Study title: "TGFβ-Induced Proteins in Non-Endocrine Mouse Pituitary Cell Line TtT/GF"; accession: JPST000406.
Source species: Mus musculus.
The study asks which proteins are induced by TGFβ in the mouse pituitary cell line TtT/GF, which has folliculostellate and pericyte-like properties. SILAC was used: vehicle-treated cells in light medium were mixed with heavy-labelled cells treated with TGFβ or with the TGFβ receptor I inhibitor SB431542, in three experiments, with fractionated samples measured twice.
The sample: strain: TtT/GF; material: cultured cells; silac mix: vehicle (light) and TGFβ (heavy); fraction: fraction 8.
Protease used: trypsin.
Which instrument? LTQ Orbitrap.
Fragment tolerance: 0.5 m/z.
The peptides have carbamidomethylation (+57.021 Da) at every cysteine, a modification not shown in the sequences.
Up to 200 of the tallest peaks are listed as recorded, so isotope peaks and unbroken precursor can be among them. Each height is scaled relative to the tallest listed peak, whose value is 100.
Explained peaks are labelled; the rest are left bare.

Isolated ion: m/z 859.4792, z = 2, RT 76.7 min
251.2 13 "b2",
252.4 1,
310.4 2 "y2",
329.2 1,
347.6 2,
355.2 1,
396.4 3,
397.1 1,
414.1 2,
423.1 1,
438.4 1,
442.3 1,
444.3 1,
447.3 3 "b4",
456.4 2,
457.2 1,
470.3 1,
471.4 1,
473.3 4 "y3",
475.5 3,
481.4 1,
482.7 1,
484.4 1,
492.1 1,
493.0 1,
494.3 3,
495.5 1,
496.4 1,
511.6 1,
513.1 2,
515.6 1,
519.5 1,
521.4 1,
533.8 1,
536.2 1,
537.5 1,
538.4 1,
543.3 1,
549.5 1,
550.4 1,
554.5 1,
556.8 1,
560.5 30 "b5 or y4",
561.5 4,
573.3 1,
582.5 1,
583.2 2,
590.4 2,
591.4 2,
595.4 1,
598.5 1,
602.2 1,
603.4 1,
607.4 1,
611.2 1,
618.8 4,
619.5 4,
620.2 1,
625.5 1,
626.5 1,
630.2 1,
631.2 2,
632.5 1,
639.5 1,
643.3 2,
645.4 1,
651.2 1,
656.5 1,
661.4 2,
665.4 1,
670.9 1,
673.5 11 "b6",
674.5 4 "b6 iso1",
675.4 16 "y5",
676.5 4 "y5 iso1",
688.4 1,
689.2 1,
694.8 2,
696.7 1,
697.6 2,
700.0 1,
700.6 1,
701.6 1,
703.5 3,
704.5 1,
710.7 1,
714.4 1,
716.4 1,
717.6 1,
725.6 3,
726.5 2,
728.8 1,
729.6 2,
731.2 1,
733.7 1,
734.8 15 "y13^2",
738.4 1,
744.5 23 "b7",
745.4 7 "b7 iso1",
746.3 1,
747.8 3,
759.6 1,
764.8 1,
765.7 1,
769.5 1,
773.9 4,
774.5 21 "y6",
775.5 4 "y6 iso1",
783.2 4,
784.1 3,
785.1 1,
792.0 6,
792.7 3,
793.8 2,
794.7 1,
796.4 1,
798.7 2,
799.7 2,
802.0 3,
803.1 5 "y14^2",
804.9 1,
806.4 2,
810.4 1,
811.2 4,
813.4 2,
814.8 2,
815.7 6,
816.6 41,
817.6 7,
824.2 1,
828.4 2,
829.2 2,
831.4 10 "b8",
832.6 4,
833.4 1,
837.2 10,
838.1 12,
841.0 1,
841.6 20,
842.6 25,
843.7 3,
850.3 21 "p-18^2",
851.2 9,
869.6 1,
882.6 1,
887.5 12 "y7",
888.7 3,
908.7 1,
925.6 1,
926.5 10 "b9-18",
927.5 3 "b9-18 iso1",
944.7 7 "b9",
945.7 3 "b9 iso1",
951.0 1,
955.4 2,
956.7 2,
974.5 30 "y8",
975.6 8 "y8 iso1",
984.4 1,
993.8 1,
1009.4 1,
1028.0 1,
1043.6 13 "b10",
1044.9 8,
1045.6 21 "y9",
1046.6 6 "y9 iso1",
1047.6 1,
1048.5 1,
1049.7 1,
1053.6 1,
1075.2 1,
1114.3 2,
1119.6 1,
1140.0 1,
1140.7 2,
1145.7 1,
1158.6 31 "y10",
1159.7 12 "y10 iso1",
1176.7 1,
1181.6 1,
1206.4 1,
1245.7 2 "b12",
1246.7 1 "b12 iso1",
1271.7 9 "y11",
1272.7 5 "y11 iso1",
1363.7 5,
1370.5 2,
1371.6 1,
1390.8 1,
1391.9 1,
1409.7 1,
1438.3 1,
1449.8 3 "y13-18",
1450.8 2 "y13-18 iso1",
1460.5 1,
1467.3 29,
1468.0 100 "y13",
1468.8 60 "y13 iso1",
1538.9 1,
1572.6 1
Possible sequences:
  LHPVILASIVDSYER(+6): 99%
Modified residues: a heavy SILAC label on R15
Formula: C72[13C]6H126N20O23
Share of listed intensity explained: 57%
Cleavages seen: 11 of 14
Protein match: Eukaryotic translation initiation factor 3 subunit F (Eif3f, Q9DCH4)
Location: 98-112
Observed mass: 1716.944 Da